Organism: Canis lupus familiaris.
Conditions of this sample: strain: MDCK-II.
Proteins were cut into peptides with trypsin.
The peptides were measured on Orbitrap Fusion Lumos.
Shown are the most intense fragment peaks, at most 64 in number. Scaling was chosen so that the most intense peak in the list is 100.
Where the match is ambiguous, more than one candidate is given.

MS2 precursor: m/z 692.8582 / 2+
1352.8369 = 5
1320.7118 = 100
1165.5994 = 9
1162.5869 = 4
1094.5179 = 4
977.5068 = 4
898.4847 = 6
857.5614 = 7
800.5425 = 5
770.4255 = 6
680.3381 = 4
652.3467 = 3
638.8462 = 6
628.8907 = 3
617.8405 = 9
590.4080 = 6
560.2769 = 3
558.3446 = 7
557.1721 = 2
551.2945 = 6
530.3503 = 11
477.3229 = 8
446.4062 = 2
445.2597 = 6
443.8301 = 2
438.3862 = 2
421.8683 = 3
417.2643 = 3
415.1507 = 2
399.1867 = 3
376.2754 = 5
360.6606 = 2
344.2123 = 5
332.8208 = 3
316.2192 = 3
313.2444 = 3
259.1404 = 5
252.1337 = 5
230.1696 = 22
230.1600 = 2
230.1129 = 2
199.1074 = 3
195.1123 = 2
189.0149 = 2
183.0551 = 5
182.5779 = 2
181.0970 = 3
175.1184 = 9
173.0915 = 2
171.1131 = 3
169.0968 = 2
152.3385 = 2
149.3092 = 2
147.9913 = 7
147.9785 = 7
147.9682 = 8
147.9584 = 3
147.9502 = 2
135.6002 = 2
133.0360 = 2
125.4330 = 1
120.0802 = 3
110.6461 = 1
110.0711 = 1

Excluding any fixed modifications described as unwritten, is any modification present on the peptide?
Affirmative: a TMT 6/10/11-plex tag on the N-terminus and oxidation on M4.

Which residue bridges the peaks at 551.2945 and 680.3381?
Gap 129.0436: glutamate (E), residue mass 129.0426.

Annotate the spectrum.
y(1) at 175.1184 | y(4) at 551.2945 | y(5) at 680.3381 | b(1) at 344.2123 | b(2) at 445.2597 | b(3) at 558.3446 | y(2)-NH3 at 259.1404 | y(8)-CH4SO at 977.5068 | b(5)-CH4SO at 770.4255 | b(6)-CH4SO at 898.4847 | a(1) at 316.2192 | a(2) at 417.2643 | a(3) at 530.3503 | immonium F at 120.0802 | whole tag at 230.1696

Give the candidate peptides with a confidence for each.
[TMT6plex]-NTIM[Oxidation]EQFTR
Match probability: 99%

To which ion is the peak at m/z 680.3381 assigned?
At m/z 680.3381: y(5), corresponding to the last 5 residues (EQFTR), charge 1+.